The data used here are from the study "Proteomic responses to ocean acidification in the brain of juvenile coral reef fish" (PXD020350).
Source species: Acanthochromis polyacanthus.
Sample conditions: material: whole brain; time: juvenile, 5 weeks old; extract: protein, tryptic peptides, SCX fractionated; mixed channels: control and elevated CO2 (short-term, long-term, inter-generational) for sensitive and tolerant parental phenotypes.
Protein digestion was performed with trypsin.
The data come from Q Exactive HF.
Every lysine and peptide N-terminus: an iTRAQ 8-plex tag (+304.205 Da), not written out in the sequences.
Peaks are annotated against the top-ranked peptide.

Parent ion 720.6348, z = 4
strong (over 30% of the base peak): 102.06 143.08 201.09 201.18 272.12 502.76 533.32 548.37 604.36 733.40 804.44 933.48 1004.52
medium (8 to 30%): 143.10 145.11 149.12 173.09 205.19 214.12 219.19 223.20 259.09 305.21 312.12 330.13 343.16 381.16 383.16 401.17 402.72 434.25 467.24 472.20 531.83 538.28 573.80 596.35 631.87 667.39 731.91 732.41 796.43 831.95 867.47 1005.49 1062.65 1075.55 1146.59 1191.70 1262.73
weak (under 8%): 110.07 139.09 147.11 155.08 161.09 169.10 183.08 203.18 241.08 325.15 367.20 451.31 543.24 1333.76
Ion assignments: [(102.06, "Imm-E"), (143.08, "AA internal"), (173.09, "AE-CO internal"), (183.08, "AE-H2O internal"), (201.09, "AE internal"), (214.12, "AAA internal"), (241.08, "EE-H2O internal"), (259.09, "EE internal"), (272.12, "AEA internal"), (305.21, "tag ion"), (312.12, "EAE-H2O internal"), (330.13, "EAE internal"), (343.16, "AEAA internal"), (401.17, "AEAE internal"), (434.25, "b(1)"), (451.31, "y(1)"), (531.83, "y(7)++"), (533.32, "b(2)"), (548.37, "y(2)"), (596.35, "y(8)++"), (604.36, "b(3)"), (631.87, "y(9)++"), (667.39, "y(10)++"), (731.91, "y(11)++"), (732.41, "y(11)++ M+1"), (733.40, "b(4)"), (796.43, "y(12)++"), (804.44, "b(5)"), (831.95, "y(13)++"), (867.47, "y(14)++"), (933.48, "b(6)"), (1004.52, "b(7)"), (1062.65, "y(7)"), (1075.55, "b(8)"), (1146.59, "b(9)"), (1191.70, "y(8)"), (1262.73, "y(9)"), (1333.76, "y(10)")]
Ranking: {"EVAEAEAAAAAEEAAEGSLTRPK": "99%"}
Elemental formula: C108[13C]14H203N33[15N]2O44 | Calculated mass: 2878.5134 Da | Share of listed intensity explained: 73% | Cleavages seen: 18 of 22 | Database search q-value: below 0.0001 | Observed mass: 2878.510 Da | Stretches of unproven order: G17-R21